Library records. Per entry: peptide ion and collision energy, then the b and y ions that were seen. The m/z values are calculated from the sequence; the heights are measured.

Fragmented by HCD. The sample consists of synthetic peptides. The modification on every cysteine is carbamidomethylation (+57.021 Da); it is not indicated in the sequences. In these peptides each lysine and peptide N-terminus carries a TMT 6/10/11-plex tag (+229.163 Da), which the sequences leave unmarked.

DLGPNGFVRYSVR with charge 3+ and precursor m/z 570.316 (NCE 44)
175.1190 83 y1
274.1874 7 y2
340.6956 2 y5^2
345.1971 59 b1
361.2194 12 y3
390.2298 3 y6^2
458.2812 33 b2
463.7640 2 y7^2
492.2747 5 y8^2
515.3027 100 b3
524.2827 24 y4
549.2961 1 y9^2
593.3325 6 b9^2
597.8226 7 y10^2
626.3333 11 y11^2
674.8642 4 b10^2
680.3839 1 y5
682.8753 28 y12^2
718.3802 4 b11^2
726.3984 8 b5
767.9144 2 b12^2
783.4199 15 b6
930.4882 4 b7
983.5421 1 y8
1029.5566 1 b8

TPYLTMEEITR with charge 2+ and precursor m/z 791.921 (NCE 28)
175.1190 15 y1
331.2179 100 b1
389.2507 10 y3
518.2933 11 y4
591.3340 6 b3
626.8157 7 y10^2
704.4180 8 b4
778.3763 4 y6
805.4657 8 b5
879.4241 11 y7
936.5062 3 b6
992.5081 4 y8
1065.5488 8 b7
1194.5914 11 b8
1252.6241 73 y10
1307.6754 3 b9
1408.7231 6 b10

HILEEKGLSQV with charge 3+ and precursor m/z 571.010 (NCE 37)
118.0863 11 y1
184.1182 4 b1^2
240.6602 10 b2^2
246.1448 8 y2
297.2023 18 b3^2
333.1768 7 y3
361.7236 26 b4^2
367.2291 100 b1
426.2448 13 b5^2
480.3132 90 b2
593.3973 20 b3
604.8738 24 b6^2
633.3845 67 b7^2
689.9266 23 b8^2
722.4398 11 b4
733.4426 14 b9^2
797.4719 3 b10^2
851.4824 4 b5
860.5403 3 y6
989.5829 2 y7
1118.6255 1 y8

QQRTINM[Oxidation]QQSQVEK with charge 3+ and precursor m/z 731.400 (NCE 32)
358.2288 20 b1
376.2757 60 y1
505.3183 100 y2
604.3867 80 y3
623.3322 40 b8^2
687.3615 60 b9^2
730.8775 100 b10^2
732.4453 40 y4
794.9068 40 b11^2
819.4774 100 y5
844.4410 40 b12^2
908.9623 40 b13^2
917.9858 20 y13^2
947.5359 40 y6

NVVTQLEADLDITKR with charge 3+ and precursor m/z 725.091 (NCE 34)
175.1190 18 y1
266.6920 3 y2^2
317.2159 5 y3^2
344.2131 19 b1
373.7579 97 y4^2
431.2714 5 y5^2
443.2816 29 b2
487.8134 100 y6^2
542.3500 22 b3
545.3269 4 y7^2
580.8455 18 y8^2
633.4245 3 y3
643.3976 10 b4
645.3668 3 y9^2
701.9088 5 y10^2
746.5086 4 y4
771.4562 14 b5
816.4619 7 y12^2
861.5355 3 y5
865.9962 5 y13^2
915.5303 3 y14^2
974.6196 3 y6
1013.5829 4 b7
1084.6200 1 b8
1089.6465 1 y7
1160.6836 3 y8
1199.6470 8 b9
1427.7579 1 b11

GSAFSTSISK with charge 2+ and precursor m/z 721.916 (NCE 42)
287.1917 55 b1
374.2237 93 b2
376.2757 71 y1
445.2608 100 b3
463.3078 92 y2
576.3918 22 y3
592.3292 57 b4
663.4238 25 y4
679.3613 36 b5
764.4716 15 y5
780.4089 25 b6
851.5035 21 y6
867.4410 39 b7
980.5250 9 b8
998.5720 9 y7
1067.5570 5 b9
1069.6091 4 y8
1156.6411 2 y9

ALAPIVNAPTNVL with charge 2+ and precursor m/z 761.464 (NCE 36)
231.1703 3 y2
301.2073 12 b1
345.2133 1 y3
414.2914 28 b2
485.3285 100 b3
543.3137 13 y5
582.3813 12 b4
614.3508 2 y6
695.4653 88 b5
794.5338 44 b6
908.5767 45 b7
979.6138 52 b8

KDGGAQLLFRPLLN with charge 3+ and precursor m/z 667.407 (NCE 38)
133.0608 10 y1
246.1448 10 y2
294.2177 12 b1^2
351.7312 96 b2^2
380.2419 7 b3^2
408.7526 13 b4^2
444.2712 20 b5^2
456.2816 13 y4
508.3005 100 b6^2
564.8425 64 b7^2
587.4281 8 b1
621.3845 48 b8^2
694.9188 10 b9^2
759.4512 18 y6
872.5353 24 y7
878.0377 13 b12^2
985.6193 13 y8
1015.5937 7 b6
1113.6779 6 y9
1298.7579 20 y12

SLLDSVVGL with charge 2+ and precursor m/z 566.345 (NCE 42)
132.1019 18 y1
189.1234 28 y2
288.1918 4 y3
317.2022 12 b1
430.2863 34 b2
543.3704 25 b3
658.3973 93 b4
745.4293 100 b5
844.4977 24 b6